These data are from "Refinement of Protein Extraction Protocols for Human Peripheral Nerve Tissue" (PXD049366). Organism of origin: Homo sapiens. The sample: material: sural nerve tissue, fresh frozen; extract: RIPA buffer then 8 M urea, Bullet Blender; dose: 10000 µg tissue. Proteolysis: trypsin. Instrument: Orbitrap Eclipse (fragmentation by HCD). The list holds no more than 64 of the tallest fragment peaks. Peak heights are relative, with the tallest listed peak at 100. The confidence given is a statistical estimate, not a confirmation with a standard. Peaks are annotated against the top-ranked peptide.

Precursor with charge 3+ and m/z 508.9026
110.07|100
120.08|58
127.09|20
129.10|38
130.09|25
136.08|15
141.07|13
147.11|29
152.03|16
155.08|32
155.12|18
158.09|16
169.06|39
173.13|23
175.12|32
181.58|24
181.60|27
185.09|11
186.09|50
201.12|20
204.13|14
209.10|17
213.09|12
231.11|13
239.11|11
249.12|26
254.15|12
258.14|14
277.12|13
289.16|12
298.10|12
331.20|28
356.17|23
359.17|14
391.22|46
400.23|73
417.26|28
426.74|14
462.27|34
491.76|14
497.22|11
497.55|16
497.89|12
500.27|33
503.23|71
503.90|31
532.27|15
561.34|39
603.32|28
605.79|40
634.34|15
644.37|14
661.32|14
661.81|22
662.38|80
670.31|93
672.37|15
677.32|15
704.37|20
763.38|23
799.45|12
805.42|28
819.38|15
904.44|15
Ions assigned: 147.11 y1 | 417.26 y3 | 603.32 y5 | 704.37 y6 | 805.42 y7 | 605.79 y10(2+) | 670.31 y11(2+) | 186.09 b2 | 129.10 y1-H2O | 130.09 y1-NH3 | 400.23 y3-NH3 | 661.81 y11-NH3(2+) | 169.06 b2-NH3 | 298.10 b3-NH3 | 158.09 a2 | 503.23 parent-NH3(3+) | 120.08 Imm-F
Putative peptide: GQEFEETTADNRK
Estimated confidence: 99%
Mods: none; Formula: C62H97N19O26; Calculated monoisotopic mass: 1523.6852 Da; Matched intensity: 39%; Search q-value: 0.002; Taxon: Homo sapiens; Neutral mass: 1523.686 Da; Stretches of unproven order: G1-Q2, F4-E6, A9-D10, N11-R12